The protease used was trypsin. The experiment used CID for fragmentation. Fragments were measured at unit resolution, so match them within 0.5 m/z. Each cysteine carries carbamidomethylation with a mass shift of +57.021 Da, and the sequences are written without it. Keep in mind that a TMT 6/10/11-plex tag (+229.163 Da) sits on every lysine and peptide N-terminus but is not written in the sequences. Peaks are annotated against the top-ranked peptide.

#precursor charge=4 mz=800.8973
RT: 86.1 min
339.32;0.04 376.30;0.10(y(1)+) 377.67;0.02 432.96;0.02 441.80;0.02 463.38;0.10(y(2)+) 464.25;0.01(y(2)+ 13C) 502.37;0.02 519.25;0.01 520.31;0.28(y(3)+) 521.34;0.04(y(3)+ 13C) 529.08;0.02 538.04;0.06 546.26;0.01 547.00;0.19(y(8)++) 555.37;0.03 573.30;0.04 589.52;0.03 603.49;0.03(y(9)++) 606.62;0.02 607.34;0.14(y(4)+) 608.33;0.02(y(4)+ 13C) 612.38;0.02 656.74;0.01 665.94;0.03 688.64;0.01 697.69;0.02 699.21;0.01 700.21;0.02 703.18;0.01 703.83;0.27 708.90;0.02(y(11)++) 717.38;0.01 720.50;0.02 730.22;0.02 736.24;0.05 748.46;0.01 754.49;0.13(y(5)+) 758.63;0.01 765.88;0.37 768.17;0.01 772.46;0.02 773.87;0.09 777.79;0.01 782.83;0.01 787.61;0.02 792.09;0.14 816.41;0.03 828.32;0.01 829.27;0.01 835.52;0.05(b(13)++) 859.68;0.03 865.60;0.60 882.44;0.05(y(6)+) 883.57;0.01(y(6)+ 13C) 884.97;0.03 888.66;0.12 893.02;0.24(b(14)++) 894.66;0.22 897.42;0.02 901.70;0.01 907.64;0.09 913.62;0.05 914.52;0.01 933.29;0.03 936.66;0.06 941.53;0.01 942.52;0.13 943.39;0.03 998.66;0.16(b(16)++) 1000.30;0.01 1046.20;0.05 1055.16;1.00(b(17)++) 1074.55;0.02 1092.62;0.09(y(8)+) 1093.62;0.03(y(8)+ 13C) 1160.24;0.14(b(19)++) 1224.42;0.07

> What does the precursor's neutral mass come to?
By the relation M = (m/z − 1.00728) × 4, M is 3199.560 Da.

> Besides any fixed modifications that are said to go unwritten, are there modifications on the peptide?
No modifications to list.

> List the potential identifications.
SPAQPADREEEDDDPNLPIQFSGSK [secure, 99%]

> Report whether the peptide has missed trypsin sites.
Yes: after R8 (1 in all).

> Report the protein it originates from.
Ubiquinol-cytochrome c reductase complex assembly factor 4 (Uqcc4, Q6RUT7), residues 34 to 58.

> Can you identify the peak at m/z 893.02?
The ion b(14)++ gives the peak at m/z 893.02; it corresponds to the first 14 residues (SPAQPADREEEDDD), charge 2+.

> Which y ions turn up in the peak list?
y1, y2, y3, y4, y5, y6, y8, y9 and y11.